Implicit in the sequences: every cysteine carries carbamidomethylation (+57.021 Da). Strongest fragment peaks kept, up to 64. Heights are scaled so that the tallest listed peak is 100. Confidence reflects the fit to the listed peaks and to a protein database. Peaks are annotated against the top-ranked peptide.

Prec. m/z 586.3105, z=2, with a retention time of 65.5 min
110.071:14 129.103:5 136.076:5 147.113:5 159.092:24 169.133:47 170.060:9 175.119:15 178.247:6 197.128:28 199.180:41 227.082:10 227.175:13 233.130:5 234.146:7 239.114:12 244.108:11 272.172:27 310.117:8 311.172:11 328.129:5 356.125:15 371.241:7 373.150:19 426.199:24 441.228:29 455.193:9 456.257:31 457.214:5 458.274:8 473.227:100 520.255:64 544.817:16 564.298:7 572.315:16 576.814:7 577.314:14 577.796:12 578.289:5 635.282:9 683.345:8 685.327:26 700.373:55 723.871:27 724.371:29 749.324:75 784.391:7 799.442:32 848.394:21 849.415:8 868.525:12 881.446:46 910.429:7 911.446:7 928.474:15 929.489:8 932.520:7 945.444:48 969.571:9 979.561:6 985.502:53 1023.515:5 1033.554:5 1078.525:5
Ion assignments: 175.119: y1; 199.180: a2; 227.175: b2; 311.172: internal-PVN; 426.199: internal-PVND; 441.228: y8-CH4SO²⁺; 456.257: y4-CH4SO; 473.227: y8²⁺; 520.255: y4; 577.796: precursor-NH3²⁺; 635.282: y5; 685.327: y6-CH4SO; 749.324: y6; 784.391: y7-CH4SO; 848.394: y7; 881.446: y8-CH4SO; 945.444: y8
Possible identities: {"LIPVNDPTM[Oxidation]R": "firm, 99%"}
Theoretical neutral mass: 1170.6067 Da; Cleavages seen: 6 of 9; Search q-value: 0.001; Taxon: Caenorhabditis elegans; Precursor neutral mass: 1170.606 Da; Order not fixed by the main ion series: P7-M9

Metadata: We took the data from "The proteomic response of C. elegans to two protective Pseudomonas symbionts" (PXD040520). The sample analysed here came from Caenorhabditis elegans. The sample: material: whole body; genotype: wild type; treatment: Escherichia coli OP50 (control); time: 12 h post L4 (young adult); medium: peptone-free medium plates. The digestion used trypsin. Recorded with HCD fragmentation (instrument: Orbitrap Fusion Lumos).